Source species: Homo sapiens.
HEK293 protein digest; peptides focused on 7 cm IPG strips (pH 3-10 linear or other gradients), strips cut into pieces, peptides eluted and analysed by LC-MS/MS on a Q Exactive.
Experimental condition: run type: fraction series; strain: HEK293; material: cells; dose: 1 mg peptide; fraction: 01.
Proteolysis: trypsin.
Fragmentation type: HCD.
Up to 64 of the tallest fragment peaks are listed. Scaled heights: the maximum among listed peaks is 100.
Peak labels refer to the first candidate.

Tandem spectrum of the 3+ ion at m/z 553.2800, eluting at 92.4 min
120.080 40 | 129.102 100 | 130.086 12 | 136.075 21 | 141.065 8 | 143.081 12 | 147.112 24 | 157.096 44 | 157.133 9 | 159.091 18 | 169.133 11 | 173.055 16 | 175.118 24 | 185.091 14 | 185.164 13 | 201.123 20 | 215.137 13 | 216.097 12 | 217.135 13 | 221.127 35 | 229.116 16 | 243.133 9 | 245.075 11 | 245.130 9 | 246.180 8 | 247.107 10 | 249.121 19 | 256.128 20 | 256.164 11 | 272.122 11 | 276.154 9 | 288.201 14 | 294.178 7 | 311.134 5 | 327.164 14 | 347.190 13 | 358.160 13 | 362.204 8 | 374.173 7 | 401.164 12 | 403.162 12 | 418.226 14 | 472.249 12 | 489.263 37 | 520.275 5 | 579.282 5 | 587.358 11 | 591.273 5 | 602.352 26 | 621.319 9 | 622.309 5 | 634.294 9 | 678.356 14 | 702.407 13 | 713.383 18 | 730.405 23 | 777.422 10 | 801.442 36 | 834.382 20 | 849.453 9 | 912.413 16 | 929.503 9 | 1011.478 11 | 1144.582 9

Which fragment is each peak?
[(147.112, "y1"), (276.154, "y2"), (347.190, "y3"), (418.226, "y4"), (489.263, "y5"), (602.352, "y6"), (730.405, "y7"), (801.442, "y8"), (929.503, "y9"), (1144.582, "y11"), (157.096, "b1"), (401.164, "b3"), (130.086, "y1-NH3"), (713.383, "y7-NH3"), (520.275, "y10-H2O++"), (129.102, "a1"), (143.081, "internal-AA"), (201.123, "internal-LS"), (216.097, "internal-SQ"), (229.116, "internal-DL"), (245.075, "internal-ED"), (256.164, "internal-LAA"), (272.122, "internal-AAE"), (358.160, "internal-EDL")]

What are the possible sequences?
[Carbamyl]-IEDLSQQAQLAAAEK - 0.99

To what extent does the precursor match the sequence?
By calculation the m/z is 553.2846, which means an error of -8.3 ppm.

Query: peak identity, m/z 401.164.
Assignment for m/z 401.164: b3, i.e. the first 3 residues (IED), charge 1+.

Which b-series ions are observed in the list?
b1 and b3.

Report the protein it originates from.
Nascent polypeptide-associated complex subunit alpha (NACA, Q13765), residues 128 to 142.